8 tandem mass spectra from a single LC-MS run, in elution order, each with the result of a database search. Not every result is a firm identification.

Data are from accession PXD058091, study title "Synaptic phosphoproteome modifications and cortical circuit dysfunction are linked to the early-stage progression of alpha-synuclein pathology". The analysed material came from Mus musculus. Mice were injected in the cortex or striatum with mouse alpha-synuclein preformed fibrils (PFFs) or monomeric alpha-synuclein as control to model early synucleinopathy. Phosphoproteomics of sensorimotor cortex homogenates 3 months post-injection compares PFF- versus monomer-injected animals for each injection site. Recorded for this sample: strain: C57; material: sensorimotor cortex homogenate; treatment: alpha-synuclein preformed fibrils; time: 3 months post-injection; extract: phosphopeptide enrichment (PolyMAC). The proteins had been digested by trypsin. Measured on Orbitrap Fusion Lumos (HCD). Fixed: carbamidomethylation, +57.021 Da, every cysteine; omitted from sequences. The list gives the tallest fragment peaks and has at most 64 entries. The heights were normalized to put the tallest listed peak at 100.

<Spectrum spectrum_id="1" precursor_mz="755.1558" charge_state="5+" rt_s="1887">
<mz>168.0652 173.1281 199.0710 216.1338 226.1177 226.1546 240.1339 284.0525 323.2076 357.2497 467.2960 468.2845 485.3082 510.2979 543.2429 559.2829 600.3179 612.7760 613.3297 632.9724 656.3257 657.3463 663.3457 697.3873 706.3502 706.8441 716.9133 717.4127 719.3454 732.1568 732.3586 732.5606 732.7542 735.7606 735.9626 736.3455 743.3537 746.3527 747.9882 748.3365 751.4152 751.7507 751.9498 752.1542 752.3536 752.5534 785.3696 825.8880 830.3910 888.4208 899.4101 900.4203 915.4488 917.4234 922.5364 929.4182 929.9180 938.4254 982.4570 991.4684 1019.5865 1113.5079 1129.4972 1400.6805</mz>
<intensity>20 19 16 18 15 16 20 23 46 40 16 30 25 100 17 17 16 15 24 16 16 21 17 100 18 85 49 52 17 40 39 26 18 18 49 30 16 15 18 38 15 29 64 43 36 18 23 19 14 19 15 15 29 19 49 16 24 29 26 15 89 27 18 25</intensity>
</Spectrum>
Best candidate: ESEKSLENETLNKEEDCHS[+79.9663]PTSKPPKPDQPLK (0.75); else ESEKSLENET[+79.9663]LNKEEDCHSPTSKPPKPDQPLK (0.05); else other (0.20)
The fragments leave the site open.
Peaks accounted for (best match):
mz,ion
357.25,y3+
485.31,y4+
697.39,y6+
922.54,y8+
1019.59,y9+
510.30,y9++
716.91,y13++
632.97,y16+++
917.42,b8+
938.43,b16++
467.30,y4-H2O+
468.28,y4-NH3+
751.42,y14-H3PO4++
199.07,b2-H2O+
543.24,b5-H2O+
656.33,b6-H2O+
785.37,b7-H2O+
899.41,b8-H2O+
1129.50,b10-H2O+
743.35,b13-NH3++
929.42,b16-H2O++
929.92,b16-NH3++
751.75,prec-NH3^5
216.13,int(KS)
226.12,int(QP)
226.15,int(KP)
323.21,int(KPP)
663.35,int(PPKPDQ)
717.41,y13++ iso1
751.95,prec-NH3^5 iso1
752.15,prec-NH3^5 iso2
752.35,prec-NH3^5 iso3
900.42,b8-H2O+ iso1

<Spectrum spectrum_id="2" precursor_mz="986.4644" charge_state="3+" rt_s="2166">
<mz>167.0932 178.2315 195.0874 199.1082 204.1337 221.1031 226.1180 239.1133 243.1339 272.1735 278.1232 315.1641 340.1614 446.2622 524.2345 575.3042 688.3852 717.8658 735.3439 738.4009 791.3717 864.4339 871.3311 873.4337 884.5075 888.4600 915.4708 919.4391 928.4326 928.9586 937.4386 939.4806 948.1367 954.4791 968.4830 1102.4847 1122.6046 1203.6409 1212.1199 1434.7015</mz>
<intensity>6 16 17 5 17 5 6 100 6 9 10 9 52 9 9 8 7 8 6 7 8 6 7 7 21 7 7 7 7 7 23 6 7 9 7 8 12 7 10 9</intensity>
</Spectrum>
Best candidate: THTPS[+79.9663]PTSPKSNS[+79.9663]PQKHTPVLELEGK (0.25); else THTPSPTS[+79.9663]PKSNS[+79.9663]PQKHTPVLELEGK (0.20); else THTPS[+79.9663]PTS[+79.9663]PKSNSPQKHTPVLELEGK (0.15); else THTPS[+79.9663]PTSPKS[+79.9663]NSPQKHTPVLELEGK (0.10); else other (0.30)
The fragments leave the site open.
Peaks accounted for (best match):
mz,ion
204.13,y2+
167.09,y3++
446.26,y4+
575.30,y5+
688.39,y6+
884.51,y8+
1122.60,y10+
239.11,b2+
340.16,b3+
315.16,y3-H2O+
221.10,b2-H2O+
791.37,b8-H3PO4+
871.33,b8-H2O+
199.11,int(TP)
226.12,int(PQ)
243.13,int(LE)

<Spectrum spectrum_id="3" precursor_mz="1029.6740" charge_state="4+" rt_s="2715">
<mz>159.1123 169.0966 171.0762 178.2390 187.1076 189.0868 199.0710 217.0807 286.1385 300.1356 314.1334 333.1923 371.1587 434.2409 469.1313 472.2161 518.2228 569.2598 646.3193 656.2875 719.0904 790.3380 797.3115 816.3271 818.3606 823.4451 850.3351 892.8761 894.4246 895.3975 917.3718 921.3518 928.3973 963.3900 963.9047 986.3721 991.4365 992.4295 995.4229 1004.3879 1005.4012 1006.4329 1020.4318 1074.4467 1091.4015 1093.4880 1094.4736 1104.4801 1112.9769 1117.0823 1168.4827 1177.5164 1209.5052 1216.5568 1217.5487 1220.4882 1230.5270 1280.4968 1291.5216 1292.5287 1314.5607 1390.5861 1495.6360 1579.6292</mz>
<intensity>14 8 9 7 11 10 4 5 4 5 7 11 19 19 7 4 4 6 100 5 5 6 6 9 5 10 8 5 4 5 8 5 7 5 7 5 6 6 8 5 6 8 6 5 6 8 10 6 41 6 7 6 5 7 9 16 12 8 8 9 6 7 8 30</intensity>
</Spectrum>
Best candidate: SVS[+79.9663]DPTSCTSSEAVSTSQPAMAACQHQHSSTGDPDTWK (0.50); else S[+79.9663]VSDPTSCTSSEAVSTSQPAMAACQHQHSSTGDPDTWK (0.25); else SVSDPTS[+79.9663]CTSSEAVSTSQPAMAACQHQHSSTGDPDTWK (0.05); else other (0.20)
The fragments leave the site open.
Peaks accounted for (best match):
mz,ion
333.19,y2+
434.24,y3+
646.32,y5+
818.36,y7+
1006.43,y9+
1093.49,y10+
1230.53,y11+
1495.64,y13+
1112.98,y20++
1314.56,y24++
187.11,b2+
469.13,b4+
1020.43,y18-NH3++
1104.48,y20-NH3++
1168.48,y21-NH3++
169.10,b2-H2O+
371.16,b4-H3PO4+
569.26,b6-H3PO4+
656.29,b7-H3PO4+
816.33,b8-H3PO4+
917.37,b9-H3PO4+
1004.39,b10-H3PO4+
1220.49,b12-H3PO4+
1291.52,b13-H3PO4+
1390.59,b14-H3PO4+
159.11,a2+
171.08,int(TS-H2O)
189.09,int(TS)
199.07,int(SE-H2O)
217.08,int(SE)
286.14,int(PTS)
300.14,int(PAM)
314.13,int(DPT)
1292.53,b13-H3PO4+ iso1

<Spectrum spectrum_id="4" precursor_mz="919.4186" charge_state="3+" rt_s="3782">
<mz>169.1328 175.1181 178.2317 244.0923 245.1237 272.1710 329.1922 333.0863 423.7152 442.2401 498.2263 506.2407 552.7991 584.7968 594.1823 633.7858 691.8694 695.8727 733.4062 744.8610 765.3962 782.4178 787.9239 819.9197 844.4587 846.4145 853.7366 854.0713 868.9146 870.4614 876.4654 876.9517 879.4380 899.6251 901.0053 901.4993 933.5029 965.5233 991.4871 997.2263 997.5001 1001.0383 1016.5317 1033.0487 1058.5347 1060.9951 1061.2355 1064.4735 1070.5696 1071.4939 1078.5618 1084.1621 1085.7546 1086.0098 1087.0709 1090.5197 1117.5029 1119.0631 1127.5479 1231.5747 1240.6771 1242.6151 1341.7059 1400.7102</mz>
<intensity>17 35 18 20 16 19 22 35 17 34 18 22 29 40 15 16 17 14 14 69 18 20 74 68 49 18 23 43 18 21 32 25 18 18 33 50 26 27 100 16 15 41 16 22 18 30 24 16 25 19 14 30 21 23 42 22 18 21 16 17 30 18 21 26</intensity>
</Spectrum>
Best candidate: SSSCGDAELLGQATLPVGS[+79.9663]PSRPM[+15.9949]SR (0.85); else other (0.15)
Modifications: phosphorylation on S19 and oxidation on M24
Theoretical neutral mass: 2755.2306 Da
Peaks accounted for:
mz,ion
175.12,y1+
506.24,y4+
846.41,y7+
423.72,y7++
633.79,y11++
868.91,y16++
594.18,b6+
245.12,y2-NH3+
442.24,y4-CH4SO+
584.80,y11-H3PO4++
691.87,y13-H3PO4++
819.92,y16-H3PO4++
876.47,y17-H3PO4++
1033.05,y20-H3PO4++
1119.06,y22-H3PO4++
1242.62,y24-H3PO4++
244.09,b3-H2O+
1117.50,b22-NH3++
333.09,int(CGD)

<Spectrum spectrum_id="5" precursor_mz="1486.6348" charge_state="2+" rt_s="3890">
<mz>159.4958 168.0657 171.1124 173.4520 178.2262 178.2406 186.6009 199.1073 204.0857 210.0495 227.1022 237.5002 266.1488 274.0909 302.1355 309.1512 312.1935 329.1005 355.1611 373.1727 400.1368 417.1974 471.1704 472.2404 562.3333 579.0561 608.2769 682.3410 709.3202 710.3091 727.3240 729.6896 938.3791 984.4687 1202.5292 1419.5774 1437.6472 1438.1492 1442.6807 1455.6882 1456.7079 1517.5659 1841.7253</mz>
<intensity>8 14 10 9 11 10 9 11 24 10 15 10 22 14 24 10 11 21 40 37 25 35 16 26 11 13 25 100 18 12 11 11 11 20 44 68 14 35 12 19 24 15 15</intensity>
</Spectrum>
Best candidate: SDVAVPLTLHGYSDPGSEES[+79.9663]GADCSVSR (0.45); else SDVAVPLTLHGYSDPGS[+79.9663]EESGADCSVSR (0.10); else other (0.45)
The fragments leave the site open.
Peaks accounted for (best match):
mz,ion
608.28,y5+
1517.57,y14+
302.14,b3+
373.17,b4+
472.24,b5+
1419.58,y14-H3PO4+
1841.73,y18-H3PO4+
355.16,b4-H2O+
1437.65,prec-H3PO4++
312.19,int(PLT)
562.33,int(PLTLH)
1438.15,prec-H3PO4++ iso1

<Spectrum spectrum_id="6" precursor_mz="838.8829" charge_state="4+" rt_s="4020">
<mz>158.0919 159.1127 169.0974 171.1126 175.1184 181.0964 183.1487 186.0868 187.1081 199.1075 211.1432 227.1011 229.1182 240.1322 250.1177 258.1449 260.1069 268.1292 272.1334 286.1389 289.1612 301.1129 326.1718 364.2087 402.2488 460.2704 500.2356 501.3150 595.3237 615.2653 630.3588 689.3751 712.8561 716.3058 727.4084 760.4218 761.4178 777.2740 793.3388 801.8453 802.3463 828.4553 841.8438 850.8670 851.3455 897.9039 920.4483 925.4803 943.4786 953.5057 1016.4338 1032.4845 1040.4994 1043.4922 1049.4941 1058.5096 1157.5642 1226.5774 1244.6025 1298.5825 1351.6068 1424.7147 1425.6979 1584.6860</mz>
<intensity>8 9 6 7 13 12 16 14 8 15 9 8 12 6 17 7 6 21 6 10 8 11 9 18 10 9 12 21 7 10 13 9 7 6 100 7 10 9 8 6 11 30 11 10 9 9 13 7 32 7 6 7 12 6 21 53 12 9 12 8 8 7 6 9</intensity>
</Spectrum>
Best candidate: LDGETAS[+79.9663]DSESRAETAPLPTSVDDTPEVLNR (0.25); else LDGETASDS[+79.9663]ESRAETAPLPTSVDDTPEVLNR (0.20); else LDGETASDSES[+79.9663]RAETAPLPTSVDDTPEVLNR (0.15); else LDGET[+79.9663]ASDSESRAETAPLPTSVDDTPEVLNR (0.15); else other (0.25)
The fragments leave the site open.
Peaks accounted for (best match):
mz,ion
175.12,y1+
289.16,y2+
402.25,y3+
501.32,y4+
630.36,y5+
727.41,y6+
364.21,y6++
828.46,y7+
943.48,y8+
1058.51,y9+
1157.56,y10+
1244.60,y11+
229.12,b2+
286.14,b3+
158.09,y1-NH3+
272.13,y2-NH3+
925.48,y8-H2O+
1040.50,y9-H2O+
1424.71,y13-H2O+
1425.70,y13-NH3+
712.86,y13-H2O++
268.13,b3-H2O+
801.85,b16-H3PO4++
1049.49,b21-H3PO4++
258.14,a3+
159.11,int(SV-CO)
169.10,int(AP)
171.11,int(PT-CO)
181.10,int(PT-H2O)
183.15,int(PL-CO)
187.11,int(SV)
199.11,int(PT)
211.14,int(PL)
227.10,int(PE)
326.17,int(PEV)
500.24,int(PTSVD)
615.27,int(PTSVDD)
802.35,b16-H3PO4++ iso1

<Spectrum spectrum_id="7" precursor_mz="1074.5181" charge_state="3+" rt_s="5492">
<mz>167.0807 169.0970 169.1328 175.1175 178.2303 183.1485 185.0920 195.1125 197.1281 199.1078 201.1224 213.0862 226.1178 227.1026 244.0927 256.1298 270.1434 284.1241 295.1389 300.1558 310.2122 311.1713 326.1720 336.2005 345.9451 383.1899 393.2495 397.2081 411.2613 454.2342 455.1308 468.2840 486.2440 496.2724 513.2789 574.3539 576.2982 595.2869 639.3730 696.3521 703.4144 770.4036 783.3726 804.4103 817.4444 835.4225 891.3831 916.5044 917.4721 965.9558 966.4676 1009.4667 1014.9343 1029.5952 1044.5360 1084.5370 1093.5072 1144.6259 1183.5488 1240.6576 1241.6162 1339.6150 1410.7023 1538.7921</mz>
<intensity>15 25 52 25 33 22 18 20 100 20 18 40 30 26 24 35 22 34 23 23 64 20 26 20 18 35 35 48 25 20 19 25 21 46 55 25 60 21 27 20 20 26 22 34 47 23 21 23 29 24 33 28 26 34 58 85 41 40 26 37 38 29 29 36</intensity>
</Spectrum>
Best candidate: ADLPVITIDPASPQS[+79.9663]PES[+79.9663]VDLVNEELKGK (0.85); else other (0.15)
Modifications: phosphorylation on S15 and phosphorylation on S18
Theoretical neutral mass: 3220.5193 Da
Peaks accounted for:
mz,ion
574.35,y5+
817.44,y7+
916.50,y8+
1029.60,y9+
1144.63,y10+
1410.70,y12+
1014.93,y17++
300.16,b3+
397.21,b4+
496.27,b5+
1538.79,y14-H3PO4+
965.96,y17-H3PO4++
1009.47,y18-H3PO4++
1093.51,y20-H3PO4++
468.28,a5+
256.13,int(PAS)
284.12,int(DPA)
310.21,int(LPV)
326.17,int(DLP)
411.26,int(PVIT)
639.37,int(PVITID)

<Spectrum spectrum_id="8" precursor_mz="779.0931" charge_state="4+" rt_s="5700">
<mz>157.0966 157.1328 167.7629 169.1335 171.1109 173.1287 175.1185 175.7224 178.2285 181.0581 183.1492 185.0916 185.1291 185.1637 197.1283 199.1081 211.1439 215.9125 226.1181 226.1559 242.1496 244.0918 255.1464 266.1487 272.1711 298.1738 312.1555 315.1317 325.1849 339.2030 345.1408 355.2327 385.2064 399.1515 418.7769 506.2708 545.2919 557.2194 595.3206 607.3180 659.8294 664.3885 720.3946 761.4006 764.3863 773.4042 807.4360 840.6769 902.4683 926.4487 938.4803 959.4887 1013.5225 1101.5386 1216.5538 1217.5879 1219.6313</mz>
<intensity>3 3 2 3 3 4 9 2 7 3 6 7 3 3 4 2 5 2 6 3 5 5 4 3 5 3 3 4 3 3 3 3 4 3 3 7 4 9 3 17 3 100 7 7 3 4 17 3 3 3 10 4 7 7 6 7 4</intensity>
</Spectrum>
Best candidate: [+42.0106]-AAENEASQESALGAYS[+79.9663]PVDYMSITSFPR (0.45); else [+42.0106]-AAENEASQESALGAY[+79.9663]SPVDYMSITSFPR (0.20); else [+42.0106]-AAENEASQES[+79.9663]ALGAYSPVDYMSITSFPR (0.15); else [+42.0106]-AAENEAS[+79.9663]QESALGAYSPVDYMSITSFPR (0.10)
The fragments leave the site open.
Peaks accounted for (best match):
mz,ion
175.12,y1+
272.17,y2+
506.27,y4+
607.32,y5+
807.44,y7+
938.48,y8+
1101.54,y9+
1216.55,y10+
185.09,b2+
557.22,b5+
255.15,y2-NH3+
157.10,a2+
242.15,int(ALG)
312.16,int(PVD)
315.13,int(AEN)
345.14,int(SQE)